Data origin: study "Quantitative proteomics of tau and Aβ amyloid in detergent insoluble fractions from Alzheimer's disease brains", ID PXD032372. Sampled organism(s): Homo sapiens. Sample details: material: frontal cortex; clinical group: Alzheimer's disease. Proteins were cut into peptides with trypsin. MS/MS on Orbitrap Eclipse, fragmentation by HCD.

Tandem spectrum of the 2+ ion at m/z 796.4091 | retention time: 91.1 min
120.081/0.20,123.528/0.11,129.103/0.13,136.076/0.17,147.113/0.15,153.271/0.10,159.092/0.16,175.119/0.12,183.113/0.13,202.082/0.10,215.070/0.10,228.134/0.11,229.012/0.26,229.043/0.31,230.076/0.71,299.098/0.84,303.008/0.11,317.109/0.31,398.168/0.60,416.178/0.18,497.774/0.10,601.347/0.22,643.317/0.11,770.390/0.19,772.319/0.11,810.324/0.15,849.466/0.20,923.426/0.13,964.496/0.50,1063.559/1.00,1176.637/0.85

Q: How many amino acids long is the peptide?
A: 14 amino acid residues.

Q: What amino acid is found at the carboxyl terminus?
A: Residue: lysine (K).

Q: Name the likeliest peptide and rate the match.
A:
1. NDSVIVDTFHGLFK (99%)

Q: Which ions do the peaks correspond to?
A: 147.113 [y1+], 601.347 [y5+], 849.466 [y7+], 964.496 [y8+], 1063.559 [y9+], 1176.637 [y10+], 230.076 [b2+], 317.109 [b3+], 416.178 [b4+], 129.103 [y1-H2O+], 299.098 [b3-H2O+], 398.168 [b4-H2O+], 202.082 [a2+], 120.081 [Imm-F]

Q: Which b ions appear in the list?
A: b2, b3 and b4.

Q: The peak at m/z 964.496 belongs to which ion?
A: Ion y8+ is the peak at m/z 964.496: the last 8 residues (DTFHGLFK), charge 1+.

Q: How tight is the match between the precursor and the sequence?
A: A theoretical m/z of 796.4094 puts the error at -0.4 ppm.

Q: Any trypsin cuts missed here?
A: None.